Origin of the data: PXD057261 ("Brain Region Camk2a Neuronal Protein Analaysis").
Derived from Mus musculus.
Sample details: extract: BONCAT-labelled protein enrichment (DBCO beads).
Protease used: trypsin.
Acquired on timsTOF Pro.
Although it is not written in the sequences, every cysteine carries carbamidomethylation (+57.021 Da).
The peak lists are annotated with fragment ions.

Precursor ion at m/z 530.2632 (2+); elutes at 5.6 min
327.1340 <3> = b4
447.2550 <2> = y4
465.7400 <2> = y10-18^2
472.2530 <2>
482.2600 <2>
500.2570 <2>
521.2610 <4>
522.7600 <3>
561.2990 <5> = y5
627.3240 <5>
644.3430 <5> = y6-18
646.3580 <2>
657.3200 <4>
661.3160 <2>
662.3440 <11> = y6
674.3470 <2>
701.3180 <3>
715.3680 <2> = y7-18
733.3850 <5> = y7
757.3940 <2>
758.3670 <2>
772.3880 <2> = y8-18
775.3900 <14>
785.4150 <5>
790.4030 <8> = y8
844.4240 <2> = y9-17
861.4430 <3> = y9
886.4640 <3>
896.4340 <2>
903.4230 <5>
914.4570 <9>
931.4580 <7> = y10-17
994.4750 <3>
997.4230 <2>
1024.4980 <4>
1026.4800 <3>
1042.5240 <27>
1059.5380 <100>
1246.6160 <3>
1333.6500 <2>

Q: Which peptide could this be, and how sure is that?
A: [Gln->pyro-Glu]-QSAGATNGKDK (probable)

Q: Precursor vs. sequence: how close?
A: The expected m/z is 530.2569, making the error +11.9 ppm.

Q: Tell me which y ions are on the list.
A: y4, y5, y6, y7, y8 and y9.

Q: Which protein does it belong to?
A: Calmodulin regulator protein PCP4 (Pcp4, P63054), residues 5 to 15; the same sequence is also encoded elsewhere (other genes: 1).